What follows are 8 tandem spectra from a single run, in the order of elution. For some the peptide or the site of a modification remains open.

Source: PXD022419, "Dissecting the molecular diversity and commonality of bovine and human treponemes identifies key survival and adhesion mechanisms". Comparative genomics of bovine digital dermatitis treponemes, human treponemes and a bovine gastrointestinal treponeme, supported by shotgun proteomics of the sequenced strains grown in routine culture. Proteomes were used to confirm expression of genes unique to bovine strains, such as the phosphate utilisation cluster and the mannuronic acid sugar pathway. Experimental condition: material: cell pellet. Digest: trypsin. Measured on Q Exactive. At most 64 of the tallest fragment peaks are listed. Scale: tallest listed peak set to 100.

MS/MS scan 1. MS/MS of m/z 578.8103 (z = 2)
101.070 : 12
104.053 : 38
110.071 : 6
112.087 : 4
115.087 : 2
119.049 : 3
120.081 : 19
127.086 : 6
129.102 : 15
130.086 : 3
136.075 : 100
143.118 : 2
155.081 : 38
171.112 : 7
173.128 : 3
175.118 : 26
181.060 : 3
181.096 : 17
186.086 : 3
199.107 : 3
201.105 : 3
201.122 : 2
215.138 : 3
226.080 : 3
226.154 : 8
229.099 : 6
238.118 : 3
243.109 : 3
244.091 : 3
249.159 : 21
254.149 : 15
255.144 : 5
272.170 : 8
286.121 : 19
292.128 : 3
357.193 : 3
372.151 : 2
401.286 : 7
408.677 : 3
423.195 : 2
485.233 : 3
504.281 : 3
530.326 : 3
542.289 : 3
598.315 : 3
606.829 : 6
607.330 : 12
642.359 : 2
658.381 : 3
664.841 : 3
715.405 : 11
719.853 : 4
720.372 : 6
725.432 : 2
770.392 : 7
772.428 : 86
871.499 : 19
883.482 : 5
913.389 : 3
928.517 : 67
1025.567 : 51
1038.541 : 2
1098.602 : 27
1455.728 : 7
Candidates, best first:
1. MPGVGGQEILR - near certain, 99%
PTMs: none; Elemental formula: C49H85N15O15S; Calculated mass: 1155.6070 Da; Protein: Transcriptional regulator (HMPREF9195_01957, A0AA87NPB9)
Assignments:
101.070 : 12 (Imm-Q)
104.053 : 38 (Imm-M)
110.071 : 6 (?)
112.087 : 4 (Imm-R-NH3)
115.087 : 2 (?)
119.049 : 3 (?)
120.081 : 19 (?)
127.086 : 6 (PG-CO internal)
129.102 : 15 (?)
130.086 : 3 (?)
136.075 : 100 (?)
143.118 : 2 (?)
155.081 : 38 (PG internal)
171.112 : 7 (?)
173.128 : 3 (?)
175.118 : 26 (y1)
181.060 : 3 (?)
181.096 : 17 (?)
186.086 : 3 (GQ internal)
199.107 : 3 (?)
201.105 : 3 (a2)
201.122 : 2 (?)
215.138 : 3 (?)
226.080 : 3 (?)
226.154 : 8 (?)
229.099 : 6 (b2)
238.118 : 3 (?)
243.109 : 3 (GGQ internal)
244.091 : 3 (?)
249.159 : 21 (?)
254.149 : 15 (PGV internal)
255.144 : 5 (?)
272.170 : 8 (?)
286.121 : 19 (b3)
292.128 : 3 (?)
357.193 : 3 (?)
372.151 : 2 (GGQE internal)
401.286 : 7 (y3)
408.677 : 3 (?)
423.195 : 2 (?)
485.233 : 3 (?)
504.281 : 3 (y10-H2O^2)
530.326 : 3 (y4)
542.289 : 3 (?)
598.315 : 3 (?)
606.829 : 6 (?)
607.330 : 12 (?)
642.359 : 2 (?)
658.381 : 3 (y5)
664.841 : 3 (?)
715.405 : 11 (y6)
719.853 : 4 (?)
720.372 : 6 (?)
725.432 : 2 (?)
770.392 : 7 (?)
772.428 : 86 (y7)
871.499 : 19 (y8)
883.482 : 5 (?)
913.389 : 3 (?)
928.517 : 67 (y9)
1025.567 : 51 (y10)
1038.541 : 2 (?)
1098.602 : 27 (?)
1455.728 : 7 (?)

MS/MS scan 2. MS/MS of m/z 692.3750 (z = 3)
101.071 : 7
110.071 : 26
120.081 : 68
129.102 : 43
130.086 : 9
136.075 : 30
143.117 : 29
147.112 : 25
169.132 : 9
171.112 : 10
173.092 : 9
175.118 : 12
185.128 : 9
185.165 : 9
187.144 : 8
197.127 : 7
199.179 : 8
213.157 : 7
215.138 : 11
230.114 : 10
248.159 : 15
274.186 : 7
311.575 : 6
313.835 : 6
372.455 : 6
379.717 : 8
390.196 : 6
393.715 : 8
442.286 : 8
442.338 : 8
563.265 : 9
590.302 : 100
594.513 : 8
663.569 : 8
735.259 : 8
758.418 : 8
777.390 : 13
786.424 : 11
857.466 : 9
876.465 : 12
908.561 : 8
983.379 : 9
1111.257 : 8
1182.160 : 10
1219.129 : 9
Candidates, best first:
1. RFTANPVATQLVLTADETK - very likely, 90%
PTMs: none; Elemental formula: C91H151N25O30; Calculated mass: 2074.1059 Da; Protein: Beta-galactosidase (HMPREF9195_01651, A0AA87TEP4)
Assignments:
101.071 : 7 (Imm-Q)
110.071 : 26 (?)
120.081 : 68 (Imm-F)
129.102 : 43 (y1-H2O)
130.086 : 9 (y1-NH3)
136.075 : 30 (?)
143.117 : 29 (VA-CO internal)
147.112 : 25 (y1)
169.132 : 9 (PV-CO internal)
171.112 : 10 (VA internal)
173.092 : 9 (TA internal)
175.118 : 12 (?)
185.128 : 9 (?)
185.165 : 9 (LV-CO internal)
187.144 : 8 (LT-CO internal)
197.127 : 7 (PV internal)
199.179 : 8 (?)
213.157 : 7 (LV internal)
215.138 : 11 (LT internal)
230.114 : 10 (TQ internal)
248.159 : 15 (y2)
274.186 : 7 (?)
311.575 : 6 (?)
313.835 : 6 (?)
372.455 : 6 (?)
379.717 : 8 (?)
390.196 : 6 (?)
393.715 : 8 (b7^2)
442.286 : 8 (?)
442.338 : 8 (?)
563.265 : 9 (y5)
590.302 : 100 (b5)
594.513 : 8 (?)
663.569 : 8 (?)
735.259 : 8 (?)
758.418 : 8 (?)
777.390 : 13 (y7)
786.424 : 11 (b7)
857.466 : 9 (b8)
876.465 : 12 (y8)
908.561 : 8 (?)
983.379 : 9 (?)
1111.257 : 8 (?)
1182.160 : 10 (?)
1219.129 : 9 (?)

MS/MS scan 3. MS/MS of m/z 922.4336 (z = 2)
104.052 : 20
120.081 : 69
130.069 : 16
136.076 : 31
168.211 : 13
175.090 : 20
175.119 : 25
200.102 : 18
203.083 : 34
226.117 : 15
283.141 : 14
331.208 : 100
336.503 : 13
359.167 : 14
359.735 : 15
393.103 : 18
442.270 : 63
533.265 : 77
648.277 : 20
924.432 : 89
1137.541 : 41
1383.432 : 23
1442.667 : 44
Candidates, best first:
1. MAAGAGFTNVYIDSDGVR - very likely, 90%
PTMs: none; Elemental formula: C79H122N22O27S; Calculated mass: 1842.8570 Da; Protein: Guanylate cyclase domain-containing protein (HMPREF9195_02277, A0AA87NST4)
Assignments:
104.052 : 20 (Imm-M)
120.081 : 69 (Imm-F)
130.069 : 16 (?)
136.076 : 31 (Imm-Y)
168.211 : 13 (?)
175.090 : 20 (a2)
175.119 : 25 (y1)
200.102 : 18 (AAG internal)
203.083 : 34 (b2)
226.117 : 15 (?)
283.141 : 14 (?)
331.208 : 100 (y3)
336.503 : 13 (?)
359.167 : 14 (?)
359.735 : 15 (?)
393.103 : 18 (?)
442.270 : 63 (?)
533.265 : 77 (y5)
648.277 : 20 (?)
924.432 : 89 (y8)
1137.541 : 41 (y10)
1383.432 : 23 (?)
1442.667 : 44 (y13)

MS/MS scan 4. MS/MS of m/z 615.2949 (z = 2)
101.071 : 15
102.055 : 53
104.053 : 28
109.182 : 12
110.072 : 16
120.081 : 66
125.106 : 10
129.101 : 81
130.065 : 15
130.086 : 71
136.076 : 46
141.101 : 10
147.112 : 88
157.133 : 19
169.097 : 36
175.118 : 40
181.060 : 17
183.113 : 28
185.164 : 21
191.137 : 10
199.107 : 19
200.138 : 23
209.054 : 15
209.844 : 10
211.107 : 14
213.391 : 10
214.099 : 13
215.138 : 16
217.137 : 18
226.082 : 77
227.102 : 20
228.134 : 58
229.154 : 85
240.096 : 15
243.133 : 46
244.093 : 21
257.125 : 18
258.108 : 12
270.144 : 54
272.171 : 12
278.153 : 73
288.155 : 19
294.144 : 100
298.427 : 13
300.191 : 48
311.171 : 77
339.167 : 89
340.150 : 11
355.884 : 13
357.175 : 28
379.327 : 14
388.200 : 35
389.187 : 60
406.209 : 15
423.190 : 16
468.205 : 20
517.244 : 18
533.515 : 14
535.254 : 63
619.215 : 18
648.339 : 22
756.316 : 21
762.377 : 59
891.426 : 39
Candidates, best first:
1. [Gln->pyro-Glu]-QNLENLEQMK - near certain, 99%
PTMs: cyclisation to pyroglutamate on the N-terminus; Elemental formula: C51H84N14O19S; Calculated mass: 1228.5758 Da; Protein: 2Fe-2S ferredoxin-type domain-containing protein (HMPREF9195_01262, A0AA87NM43)
Assignments:
101.071 : 15 (Imm-Q)
102.055 : 53 (Imm-E)
104.053 : 28 (Imm-M)
109.182 : 12 (?)
110.072 : 16 (?)
120.081 : 66 (?)
125.106 : 10 (?)
129.101 : 81 (y1-H2O)
130.065 : 15 (?)
130.086 : 71 (y1-NH3)
136.076 : 46 (?)
141.101 : 10 (?)
147.112 : 88 (y1)
157.133 : 19 (?)
169.097 : 36 (?)
175.118 : 40 (?)
181.060 : 17 (?)
183.113 : 28 (?)
185.164 : 21 (?)
191.137 : 10 (?)
199.107 : 19 (?)
200.138 : 23 (?)
209.054 : 15 (b2-NH3)
209.844 : 10 (?)
211.107 : 14 (?)
213.391 : 10 (?)
214.099 : 13 (?)
215.138 : 16 (?)
217.137 : 18 (?)
226.082 : 77 (b2)
227.102 : 20 (?)
228.134 : 58 (?)
229.154 : 85 (?)
240.096 : 15 (?)
243.133 : 46 (?)
244.093 : 21 (?)
257.125 : 18 (?)
258.108 : 12 (?)
270.144 : 54 (?)
272.171 : 12 (?)
278.153 : 73 (y2)
288.155 : 19 (?)
294.144 : 100 (?)
298.427 : 13 (?)
300.191 : 48 (?)
311.171 : 77 (a3)
339.167 : 89 (b3)
340.150 : 11 (?)
355.884 : 13 (?)
357.175 : 28 (NLE internal)
379.327 : 14 (?)
388.200 : 35 (y3-H2O)
389.187 : 60 (y3-NH3)
406.209 : 15 (y3)
423.190 : 16 (?)
468.205 : 20 (b4)
517.244 : 18 (y4-H2O)
533.515 : 14 (?)
535.254 : 63 (y4)
619.215 : 18 (?)
648.339 : 22 (y5)
756.316 : 21 (?)
762.377 : 59 (y6)
891.426 : 39 (y7)

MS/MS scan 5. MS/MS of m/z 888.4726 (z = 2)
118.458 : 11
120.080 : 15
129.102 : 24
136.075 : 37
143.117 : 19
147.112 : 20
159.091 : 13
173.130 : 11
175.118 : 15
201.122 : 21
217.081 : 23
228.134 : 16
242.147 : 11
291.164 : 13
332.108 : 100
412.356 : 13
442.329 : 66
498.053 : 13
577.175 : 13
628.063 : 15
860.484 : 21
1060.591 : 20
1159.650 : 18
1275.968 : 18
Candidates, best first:
1. TDDLTAVTVNTLQLSGK - very likely, 90%
PTMs: none; Elemental formula: C75H130N20O29; Calculated mass: 1774.9313 Da; Protein: SSD domain-containing protein (HMPREF9195_01202, A0AA87NQB9)
Assignments:
118.458 : 11 (?)
120.080 : 15 (?)
129.102 : 24 (y1-H2O)
136.075 : 37 (?)
143.117 : 19 (?)
147.112 : 20 (y1)
159.091 : 13 (?)
173.130 : 11 (?)
175.118 : 15 (?)
201.122 : 21 (?)
217.081 : 23 (b2)
228.134 : 16 (?)
242.147 : 11 (?)
291.164 : 13 (y3)
332.108 : 100 (b3)
412.356 : 13 (?)
442.329 : 66 (?)
498.053 : 13 (?)
577.175 : 13 (?)
628.063 : 15 (?)
860.484 : 21 (y8)
1060.591 : 20 (y10)
1159.650 : 18 (y11)
1275.968 : 18 (?)

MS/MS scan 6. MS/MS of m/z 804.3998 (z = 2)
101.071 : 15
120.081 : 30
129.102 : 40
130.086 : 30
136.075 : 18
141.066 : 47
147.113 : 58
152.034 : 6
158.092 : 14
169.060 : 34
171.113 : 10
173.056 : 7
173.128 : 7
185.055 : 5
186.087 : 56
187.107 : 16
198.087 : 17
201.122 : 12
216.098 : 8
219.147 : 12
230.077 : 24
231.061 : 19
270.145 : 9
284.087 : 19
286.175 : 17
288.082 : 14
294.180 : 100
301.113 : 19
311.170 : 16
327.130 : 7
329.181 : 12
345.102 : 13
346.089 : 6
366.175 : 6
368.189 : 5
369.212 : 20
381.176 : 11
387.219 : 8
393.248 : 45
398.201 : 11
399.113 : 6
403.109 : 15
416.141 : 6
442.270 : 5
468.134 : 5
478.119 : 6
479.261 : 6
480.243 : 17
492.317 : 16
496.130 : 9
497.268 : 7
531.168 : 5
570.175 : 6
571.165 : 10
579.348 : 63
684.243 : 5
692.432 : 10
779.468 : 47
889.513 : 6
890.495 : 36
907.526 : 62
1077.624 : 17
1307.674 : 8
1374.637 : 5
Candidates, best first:
1. ANDDDGIQSISVVFK - near certain, 99%
PTMs: none; Elemental formula: C69H110N18O26; Calculated mass: 1606.7839 Da; Protein: Ig-like domain-containing protein (HMPREF9195_01375, A0AA87TGB8)
Assignments:
101.071 : 15 (Imm-Q)
120.081 : 30 (Imm-F)
129.102 : 40 (y1-H2O)
130.086 : 30 (y1-NH3)
136.075 : 18 (?)
141.066 : 47 (?)
147.113 : 58 (y1)
152.034 : 6 (?)
158.092 : 14 (a2)
169.060 : 34 (b2-NH3)
171.113 : 10 (GI internal)
173.056 : 7 (DG internal)
173.128 : 7 (SI-CO internal)
185.055 : 5 (?)
186.087 : 56 (b2)
187.107 : 16 (SV internal)
198.087 : 17 (QS-H2O internal)
201.122 : 12 (SI internal)
216.098 : 8 (QS internal)
219.147 : 12 (?)
230.077 : 24 (ND internal)
231.061 : 19 (DD internal)
270.145 : 9 (?)
284.087 : 19 (b3-NH3)
286.175 : 17 (SVV internal)
288.082 : 14 (DDG internal)
294.180 : 100 (y2)
301.113 : 19 (b3)
311.170 : 16 (IQS-H2O internal)
327.130 : 7 (?)
329.181 : 12 (IQS internal)
345.102 : 13 (NDD internal)
346.089 : 6 (DDD internal)
366.175 : 6 (?)
368.189 : 5 (?)
369.212 : 20 (?)
381.176 : 11 (?)
387.219 : 8 (?)
393.248 : 45 (y3)
398.201 : 11 (?)
399.113 : 6 (b4-NH3)
403.109 : 15 (DDDG internal)
416.141 : 6 (b4)
442.270 : 5 (?)
468.134 : 5 (?)
478.119 : 6 (?)
479.261 : 6 (?)
480.243 : 17 (?)
492.317 : 16 (y4)
496.130 : 9 (?)
497.268 : 7 (?)
531.168 : 5 (b5)
570.175 : 6 (b6-H2O)
571.165 : 10 (b6-NH3)
579.348 : 63 (y5)
684.243 : 5 (b7-NH3)
692.432 : 10 (y6)
779.468 : 47 (y7)
889.513 : 6 (y8-H2O)
890.495 : 36 (y8-NH3)
907.526 : 62 (y8)
1077.624 : 17 (y10)
1307.674 : 8 (y12)
1374.637 : 5 (?)

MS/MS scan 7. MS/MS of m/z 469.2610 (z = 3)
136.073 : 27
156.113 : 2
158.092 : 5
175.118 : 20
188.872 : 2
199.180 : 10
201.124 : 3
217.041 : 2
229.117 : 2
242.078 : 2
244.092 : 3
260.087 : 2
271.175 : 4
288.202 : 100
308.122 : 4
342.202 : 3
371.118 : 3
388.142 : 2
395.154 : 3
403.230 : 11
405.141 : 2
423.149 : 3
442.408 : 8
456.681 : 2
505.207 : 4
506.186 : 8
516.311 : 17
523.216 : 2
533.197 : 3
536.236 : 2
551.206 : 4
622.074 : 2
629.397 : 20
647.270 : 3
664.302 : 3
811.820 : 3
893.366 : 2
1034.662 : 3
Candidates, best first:
1. QDSGYLILLDIR - near certain, 99%
PTMs: none; Elemental formula: C63H104N16O20; Calculated mass: 1404.7613 Da; Protein: Chemotaxis protein CheW (HMPREF9195_01884, A0AA87NQJ6)
Assignments:
136.073 : 27 (Imm-Y)
156.113 : 2 (?)
158.092 : 5 (y1-NH3)
175.118 : 20 (y1)
188.872 : 2 (?)
199.180 : 10 (?)
201.124 : 3 (LD-CO internal)
217.041 : 2 (?)
229.117 : 2 (LD internal)
242.078 : 2 (DSG-H2O internal)
244.092 : 3 (b2)
260.087 : 2 (DSG internal)
271.175 : 4 (y2-NH3)
288.202 : 100 (y2)
308.122 : 4 (SGY internal)
342.202 : 3 (LLD internal)
371.118 : 3 (b4-NH3)
388.142 : 2 (b4)
395.154 : 3 (?)
403.230 : 11 (y3)
405.141 : 2 (?)
423.149 : 3 (DSGY internal)
442.408 : 8 (?)
456.681 : 2 (?)
505.207 : 4 (?)
506.186 : 8 (?)
516.311 : 17 (y4)
523.216 : 2 (a5)
533.197 : 3 (b5-H2O)
536.236 : 2 (?)
551.206 : 4 (b5)
622.074 : 2 (?)
629.397 : 20 (y5)
647.270 : 3 (b6-NH3)
664.302 : 3 (b6)
811.820 : 3 (?)
893.366 : 2 (?)
1034.662 : 3 (?)

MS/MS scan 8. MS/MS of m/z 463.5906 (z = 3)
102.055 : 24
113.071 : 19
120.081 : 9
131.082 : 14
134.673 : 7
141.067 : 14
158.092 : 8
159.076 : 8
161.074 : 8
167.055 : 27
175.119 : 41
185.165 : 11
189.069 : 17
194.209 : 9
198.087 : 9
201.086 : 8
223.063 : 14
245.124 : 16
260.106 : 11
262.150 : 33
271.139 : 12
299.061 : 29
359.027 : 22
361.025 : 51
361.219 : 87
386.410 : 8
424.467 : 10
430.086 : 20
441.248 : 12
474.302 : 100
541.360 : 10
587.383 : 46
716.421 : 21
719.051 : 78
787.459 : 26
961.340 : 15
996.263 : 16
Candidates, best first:
1. GTGMAALAELLVSR - likely, 80%
2. GTGMAALAEILVSR - long shot, 15%
Assignments, taking the likeliest candidate:
102.055 : 24 (Imm-E)
113.071 : 19 (?)
120.081 : 9 (?)
131.082 : 14 (a2)
134.673 : 7 (?)
141.067 : 14 (b2-H2O)
158.092 : 8 (y1-NH3)
159.076 : 8 (b2)
161.074 : 8 (GM-CO internal)
167.055 : 27 (?)
175.119 : 41 (y1)
185.165 : 11 (?)
189.069 : 17 (GM internal)
194.209 : 9 (?)
198.087 : 9 (b3-H2O)
201.086 : 8 (AE internal)
223.063 : 14 (?)
245.124 : 16 (y2-NH3)
260.106 : 11 (GMA internal)
262.150 : 33 (y2)
271.139 : 12 (?)
299.061 : 29 (?)
359.027 : 22 (?)
361.025 : 51 (?)
361.219 : 87 (y3)
386.410 : 8 (?)
424.467 : 10 (?)
430.086 : 20 (?)
441.248 : 12 (?)
474.302 : 100 (y4)
541.360 : 10 (?)
587.383 : 46 (y5)
716.421 : 21 (y6)
719.051 : 78 (?)
787.459 : 26 (y7)
961.340 : 15 (?)
996.263 : 16 (?)